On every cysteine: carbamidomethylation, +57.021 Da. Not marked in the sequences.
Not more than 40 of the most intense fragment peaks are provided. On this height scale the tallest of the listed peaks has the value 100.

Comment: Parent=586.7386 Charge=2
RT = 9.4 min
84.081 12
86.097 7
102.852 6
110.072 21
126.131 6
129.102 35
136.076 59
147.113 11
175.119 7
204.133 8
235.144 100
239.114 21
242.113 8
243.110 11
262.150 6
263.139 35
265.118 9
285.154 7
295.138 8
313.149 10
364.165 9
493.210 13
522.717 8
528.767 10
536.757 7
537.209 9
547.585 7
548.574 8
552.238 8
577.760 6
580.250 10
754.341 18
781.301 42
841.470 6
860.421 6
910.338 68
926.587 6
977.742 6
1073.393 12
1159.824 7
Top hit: VYECQECGK (99%)
Chemical formula: C47H73N13O18S2
Monoisotopic mass: 1171.4638 Da
Mass error: -1.0 ppm
Taxon: Homo sapiens
Neutral mass: 1171.463 Da
Residues the ladder does not order: C4-Q5
Fragment ions: 235.144 a2; 910.338 y7; 136.076 imm(Y); 781.301 y6; 129.102 y1-H2O; 263.139 b2; 493.210 y4; 1073.393 y8; 84.081 imm(K-NH3); 147.113 y1; 537.209 y8 2+; 364.165 y3; 204.133 y2

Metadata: organism=Homo sapiens. Experimental condition: strain: U2OS; treatment: untreated; time: 0 h; extract: His10-SUMO-2 conjugate purification (denaturing). The digestion used trypsin. Fragmentation by HCD.